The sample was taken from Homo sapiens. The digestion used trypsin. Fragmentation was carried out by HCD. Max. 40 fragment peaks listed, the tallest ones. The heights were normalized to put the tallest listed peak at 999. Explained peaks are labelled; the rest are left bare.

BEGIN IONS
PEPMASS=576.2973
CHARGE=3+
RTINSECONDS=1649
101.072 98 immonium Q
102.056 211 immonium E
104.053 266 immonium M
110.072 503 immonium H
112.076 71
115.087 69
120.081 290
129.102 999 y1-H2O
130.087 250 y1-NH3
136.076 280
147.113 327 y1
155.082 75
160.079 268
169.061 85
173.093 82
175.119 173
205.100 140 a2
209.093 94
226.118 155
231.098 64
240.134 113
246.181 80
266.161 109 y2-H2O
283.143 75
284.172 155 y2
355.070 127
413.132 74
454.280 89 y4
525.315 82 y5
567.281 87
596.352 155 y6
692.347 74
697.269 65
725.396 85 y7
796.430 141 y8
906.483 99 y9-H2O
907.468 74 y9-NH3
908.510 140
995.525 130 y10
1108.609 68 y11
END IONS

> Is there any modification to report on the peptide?
Negative.

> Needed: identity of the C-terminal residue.
The residue is lysine (K).

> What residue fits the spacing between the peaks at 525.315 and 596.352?
They sit 71.037 apart, and that matches alanine (A) (residue mass 71.037).

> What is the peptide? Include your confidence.
MTEEKLAQAEAAGLHK
Probability: 0.99

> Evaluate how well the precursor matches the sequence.
The computed m/z is 576.2979; the error is therefore -1.1 ppm.

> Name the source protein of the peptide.
DNA topoisomerase 2-beta (TOP2B, Q02880), residues 993 to 1008.

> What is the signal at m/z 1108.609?
At m/z 1108.609: y11, corresponding to the last 11 residues (LAQAEAAGLHK), charge 1+.